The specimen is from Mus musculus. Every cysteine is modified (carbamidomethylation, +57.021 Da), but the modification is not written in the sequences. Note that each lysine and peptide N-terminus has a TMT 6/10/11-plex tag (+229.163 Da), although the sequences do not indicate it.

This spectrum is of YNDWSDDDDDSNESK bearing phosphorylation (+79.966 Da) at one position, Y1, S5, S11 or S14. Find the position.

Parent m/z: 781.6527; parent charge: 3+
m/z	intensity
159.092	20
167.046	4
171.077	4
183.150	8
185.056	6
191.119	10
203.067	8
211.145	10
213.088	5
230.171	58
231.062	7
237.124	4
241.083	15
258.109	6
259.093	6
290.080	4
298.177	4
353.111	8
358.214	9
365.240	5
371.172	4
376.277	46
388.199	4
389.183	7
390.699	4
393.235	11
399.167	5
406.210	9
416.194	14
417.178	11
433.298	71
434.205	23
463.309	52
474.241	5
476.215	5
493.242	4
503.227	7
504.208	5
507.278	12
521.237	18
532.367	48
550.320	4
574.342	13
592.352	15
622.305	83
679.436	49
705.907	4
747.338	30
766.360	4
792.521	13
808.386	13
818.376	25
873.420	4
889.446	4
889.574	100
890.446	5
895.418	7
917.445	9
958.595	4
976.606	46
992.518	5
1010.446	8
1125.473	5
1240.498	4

It sits on S11: YNDWSDDDDDS(ph)NESK. ion(s): y2 at 463.309 and y3 at 592.352 | fits: S11 | does not fit: S14. S11 accounts for b5 at 895.418, b6 at 1010.446 and b7 at 1125.473, which S5 cannot do. Supporting ion data: b2 at 507.278, b3 at 622.305 and b4 at 808.386. Fit: S11, not Y1.

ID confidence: very strong
Annotation:
- 622.305: b3
- 230.171: intact tag
- 463.309: y2
- 376.277: y1
- 159.092: imm. W
- 592.352: y3
- 808.386: b4
- 574.342: y3-H2O
- 507.278: b2
- 393.235: b1
- 1010.446: b6
- 895.418: b5
- 1125.473: b7
- 890.446: y6-H3PO4
- 365.240: a1
- 1240.498: b8